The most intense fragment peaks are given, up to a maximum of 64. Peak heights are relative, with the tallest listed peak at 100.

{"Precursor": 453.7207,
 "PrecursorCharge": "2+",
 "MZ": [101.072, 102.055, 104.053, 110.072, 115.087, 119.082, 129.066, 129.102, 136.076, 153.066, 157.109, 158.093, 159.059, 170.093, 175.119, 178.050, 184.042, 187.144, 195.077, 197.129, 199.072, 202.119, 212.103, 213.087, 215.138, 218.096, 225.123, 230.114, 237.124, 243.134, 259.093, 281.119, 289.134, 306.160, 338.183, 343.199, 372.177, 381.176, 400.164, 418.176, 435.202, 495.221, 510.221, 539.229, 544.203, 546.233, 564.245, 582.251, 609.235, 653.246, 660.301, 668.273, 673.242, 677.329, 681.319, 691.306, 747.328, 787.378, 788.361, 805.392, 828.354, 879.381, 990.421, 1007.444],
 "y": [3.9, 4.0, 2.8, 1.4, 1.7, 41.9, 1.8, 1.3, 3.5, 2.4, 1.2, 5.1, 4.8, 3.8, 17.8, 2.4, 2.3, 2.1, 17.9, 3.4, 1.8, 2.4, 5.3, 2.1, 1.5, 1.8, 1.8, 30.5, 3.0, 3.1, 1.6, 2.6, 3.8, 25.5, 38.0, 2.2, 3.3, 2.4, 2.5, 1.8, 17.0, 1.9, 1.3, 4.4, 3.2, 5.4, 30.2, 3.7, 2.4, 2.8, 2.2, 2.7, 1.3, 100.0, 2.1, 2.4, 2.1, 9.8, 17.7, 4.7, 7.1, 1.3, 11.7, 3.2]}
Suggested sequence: TQLEEMR
How sure: 0.99
PTMs: none | Calculated monoisotopic mass: 905.4277 Da | Cleavages seen: 6 of 6 | Protein: Kinesin-like protein (Tb10.61.1750, Q388B7) | Residues: 323-329 | Organism: Trypanosoma brucei | Order taken from the database: none
Annotated peaks: 101.072 (imm. Q); 102.055 (imm. E); 104.053 (imm. M); 157.109 (y1-H2O); 158.093 (y1-NH3); 175.119 (y1); 202.119 (a2); 212.103 (b2-H2O); 213.087 (b2-NH3); 215.138 (int(LE-CO)); 225.123 (int(LE-H2O)); 230.114 (b2); 243.134 (int(LE)); 259.093 (int(EE)); 289.134 (y2-NH3); 306.160 (y2); 343.199 (b3); 372.177 (int(LEE)); 418.176 (y3-NH3); 435.202 (y3); 546.233 (y4-H2O); 564.245 (y4); 660.301 (y5-NH3); 677.329 (y5); 787.378 (y6-H2O); 788.361 (y6-NH3); 805.392 (y6)

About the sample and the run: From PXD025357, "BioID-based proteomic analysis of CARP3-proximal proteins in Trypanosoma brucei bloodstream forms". This sample is of Trypanosoma brucei origin. The digestion used trypsin. Instrument: Q Exactive. Fragments with a clear isotope pattern were recalculated as singly charged ions.